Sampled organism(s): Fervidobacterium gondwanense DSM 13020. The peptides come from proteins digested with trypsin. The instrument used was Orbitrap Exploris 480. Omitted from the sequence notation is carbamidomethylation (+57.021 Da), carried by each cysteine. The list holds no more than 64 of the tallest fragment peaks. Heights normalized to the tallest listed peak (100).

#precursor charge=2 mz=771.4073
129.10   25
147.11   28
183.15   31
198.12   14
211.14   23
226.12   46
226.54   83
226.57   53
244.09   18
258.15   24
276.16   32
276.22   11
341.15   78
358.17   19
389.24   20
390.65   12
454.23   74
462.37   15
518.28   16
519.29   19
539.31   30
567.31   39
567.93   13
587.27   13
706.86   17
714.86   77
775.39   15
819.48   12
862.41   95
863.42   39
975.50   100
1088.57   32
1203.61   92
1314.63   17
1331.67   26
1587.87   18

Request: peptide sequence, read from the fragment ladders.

In neutral form, the 2+ precursor at m/z 771.4073 has a mass of 1540.800 Da.

Start at 19.018 (water plus a proton) and follow the y series from the C-terminus:
y1 147.11: +128.09 = K
y2 276.16: +129.05 = E
y3 389.24: +113.08 = L/I
y4 518.28: +129.04 = E
y6 775.39: +257.11 = tentatively A + W, or E + Q, order unknown
y7 862.41: +87.02 = S
y8 975.50: +113.09 = L/I
y9 1088.57: +113.07 = L/I
y10 1203.61: +115.04 = D
y11 1331.67: +128.06 = Q
Delta mass, final y ion to intact peptide (MH+): 210.14 = tentatively L/I + P, order unknown

b fragments, read from the N-terminus, starting with one proton (1.007):
b2 211.14: +210.13 = tentatively L/I + P, order unknown
b4 454.23: +243.09 = tentatively D + Q, or E + N, or G + W, order unknown
b5 567.31: +113.08 = L/I

These steps get as far as {210.13}QDLLS{257.11}ELEK, leaving the gaps open. Leu and Ile weigh the same, so both are written L.

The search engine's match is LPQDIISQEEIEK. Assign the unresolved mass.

210.13: LP, 210.137 by calculation
257.11: QE, 257.101 by calculation
Calculated mass 1540.798 Da; observed 1540.800 Da.

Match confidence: 99%
Matched peaks: 129.10 = y1-H2O; 147.11 = y1; 183.15 = a2; 198.12 = internal PQ-CO; 211.14 = b2; 226.12 = internal PQ; 244.09 = internal QD; 258.15 = y2-H2O; 276.16 = y2; 341.15 = internal PQD; 389.24 = y3; 454.23 = b4; 518.28 = y4; 567.31 = b5; 714.86 = y12^2+; 775.39 = y6; 862.41 = y7; 975.50 = y8; 1088.57 = y9; 1203.61 = y10; 1314.63 = y11-NH3; 1331.67 = y11